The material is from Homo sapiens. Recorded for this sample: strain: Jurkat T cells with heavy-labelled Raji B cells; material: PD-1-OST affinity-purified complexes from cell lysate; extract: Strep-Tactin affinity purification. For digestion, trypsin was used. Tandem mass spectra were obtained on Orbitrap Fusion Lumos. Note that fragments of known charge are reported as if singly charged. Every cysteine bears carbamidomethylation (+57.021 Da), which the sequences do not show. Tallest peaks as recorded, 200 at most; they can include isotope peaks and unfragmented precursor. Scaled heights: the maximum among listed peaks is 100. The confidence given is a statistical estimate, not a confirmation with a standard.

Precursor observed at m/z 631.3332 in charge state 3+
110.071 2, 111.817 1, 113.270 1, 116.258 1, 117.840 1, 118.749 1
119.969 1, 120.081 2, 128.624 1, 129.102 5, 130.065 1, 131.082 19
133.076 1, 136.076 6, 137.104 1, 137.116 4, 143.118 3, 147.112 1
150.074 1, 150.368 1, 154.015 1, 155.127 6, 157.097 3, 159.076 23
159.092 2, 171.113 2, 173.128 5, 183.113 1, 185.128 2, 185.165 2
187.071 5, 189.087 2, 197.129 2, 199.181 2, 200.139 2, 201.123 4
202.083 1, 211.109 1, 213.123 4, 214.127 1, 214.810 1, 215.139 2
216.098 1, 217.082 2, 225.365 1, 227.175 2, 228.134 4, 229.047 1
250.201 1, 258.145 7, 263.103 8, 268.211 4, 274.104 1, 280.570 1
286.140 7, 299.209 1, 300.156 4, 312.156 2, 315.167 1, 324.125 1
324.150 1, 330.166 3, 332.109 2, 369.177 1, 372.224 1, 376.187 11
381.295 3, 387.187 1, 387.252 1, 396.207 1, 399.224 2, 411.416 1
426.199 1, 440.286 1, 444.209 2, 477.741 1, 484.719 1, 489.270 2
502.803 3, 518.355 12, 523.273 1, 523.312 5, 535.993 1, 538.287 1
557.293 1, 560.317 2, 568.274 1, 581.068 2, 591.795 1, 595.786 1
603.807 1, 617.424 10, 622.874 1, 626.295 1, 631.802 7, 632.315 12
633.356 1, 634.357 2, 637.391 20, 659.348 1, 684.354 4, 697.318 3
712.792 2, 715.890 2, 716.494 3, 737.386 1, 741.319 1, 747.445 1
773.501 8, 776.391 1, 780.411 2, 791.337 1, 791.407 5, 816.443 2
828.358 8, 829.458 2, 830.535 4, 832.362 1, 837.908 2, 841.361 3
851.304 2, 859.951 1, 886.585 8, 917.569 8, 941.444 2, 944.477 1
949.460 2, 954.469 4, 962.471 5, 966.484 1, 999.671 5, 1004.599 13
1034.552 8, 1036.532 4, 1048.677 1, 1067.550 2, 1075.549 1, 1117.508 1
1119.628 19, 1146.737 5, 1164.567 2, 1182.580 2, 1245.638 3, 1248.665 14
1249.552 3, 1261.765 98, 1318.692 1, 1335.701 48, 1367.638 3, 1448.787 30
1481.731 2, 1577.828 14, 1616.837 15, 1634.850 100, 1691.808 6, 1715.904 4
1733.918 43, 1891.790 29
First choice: SAVGELSEDSSNVVHLIK[Label:13C(6)15N(2)], probability 0.99
Mods: a heavy SILAC label on K18
Calculated mass: 1890.9778 Da
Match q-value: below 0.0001
Measured neutral mass: 1890.978 Da
Peak annotations: 110.071 immonium H; 129.102 internal VG-CO; 131.082 a2; 137.116 y1-H2O; 143.118 internal AV-CO; 155.127 y1; 157.097 internal VG; 159.076 b2; 171.113 internal AV; 173.128 internal LS-CO; 183.113 internal LS-H2O; 187.071 internal GE; 189.087 internal SE-CO; 199.181 internal LI-CO; 201.123 internal LS; 202.083 internal SN; 217.082 internal SE; 227.175 internal LI; 228.134 internal AVG; 250.201 y2-H2O; 258.145 b3; 268.211 y2; 286.140 internal VGE; 300.156 internal GEL; 312.156 internal ELS-H2O; 315.167 b4; 330.166 internal ELS; 332.109 internal SED; 381.295 y3; 387.187 internal GELS; 399.224 internal VGEL; 426.199 b5-H2O; 444.209 b5; 502.803 y9++; 518.355 y4; 557.293 b6; 560.317 y10++; 617.424 y5; 659.348 y12-H2O++; 715.890 y13-H2O++; 716.494 y6; 780.411 y14-H2O++; 830.535 y7; 917.569 y8; 1004.599 y9; 1119.628 y10; 1248.665 y11; 1335.701 y12; 1448.787 y13; 1577.828 y14; 1616.837 y15-H2O; 1634.850 y15; 1715.904 y16-H2O; 1733.918 y16